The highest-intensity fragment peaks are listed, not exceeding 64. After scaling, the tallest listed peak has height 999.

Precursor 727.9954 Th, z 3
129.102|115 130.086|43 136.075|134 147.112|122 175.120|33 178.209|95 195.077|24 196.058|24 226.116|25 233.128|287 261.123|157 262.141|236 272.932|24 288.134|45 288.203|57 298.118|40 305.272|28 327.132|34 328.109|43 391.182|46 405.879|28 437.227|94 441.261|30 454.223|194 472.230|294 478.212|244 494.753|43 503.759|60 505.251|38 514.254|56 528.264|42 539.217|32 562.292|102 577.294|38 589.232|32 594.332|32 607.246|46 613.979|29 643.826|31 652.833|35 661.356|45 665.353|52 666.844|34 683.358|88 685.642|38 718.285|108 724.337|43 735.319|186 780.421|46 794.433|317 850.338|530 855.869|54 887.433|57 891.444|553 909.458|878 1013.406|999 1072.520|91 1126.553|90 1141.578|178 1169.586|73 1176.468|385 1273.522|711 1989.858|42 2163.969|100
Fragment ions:
m/z 129.10: y1-H2O
m/z 130.09: y1-NH3
m/z 136.08: imm. Y
m/z 147.11: y1
m/z 233.13: int PY-CO
m/z 261.12: int PY
m/z 262.14: y2
m/z 288.13: a2
m/z 298.12: b2-H2O
m/z 327.13: int YY
m/z 391.18: y3
m/z 454.22: b3-H2O
m/z 472.23: b3
m/z 478.21: y4
m/z 494.75: b8-H2O(2+)
m/z 503.76: b8(2+)
m/z 539.22: int DPYY
m/z 607.25: y5
m/z 718.29: y6-NH3
m/z 724.34: b11(2+)
m/z 735.32: y6
m/z 794.43: b6
m/z 850.34: y7
m/z 855.87: y14(2+)
m/z 891.44: b7-H2O
m/z 909.46: b7
m/z 1013.41: y8
m/z 1141.58: a9
m/z 1169.59: b9
m/z 1176.47: y9
m/z 1273.52: y10
Top hit: EWRPPKDPYYDQESEDK, probability 0.99
Molecular formula: C97H136N24O34 | Backbone bonds with an ion: 12 of 16 | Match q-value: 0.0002 | Order not fixed by the main ion series: E1-R3, P4-K6

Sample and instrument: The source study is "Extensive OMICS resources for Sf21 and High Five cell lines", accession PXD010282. The study covers Spodoptera frugiperda and Trichoplusia ni. Sample conditions: strain: High Five; material: cells; extract: tryptic peptides, high pH reversed-phase prefractionated; method: MaxQuant Andromeda peak list, HCD FTMS. Protease used: trypsin. Charge deconvolution was applied to those fragments whose charge was readable.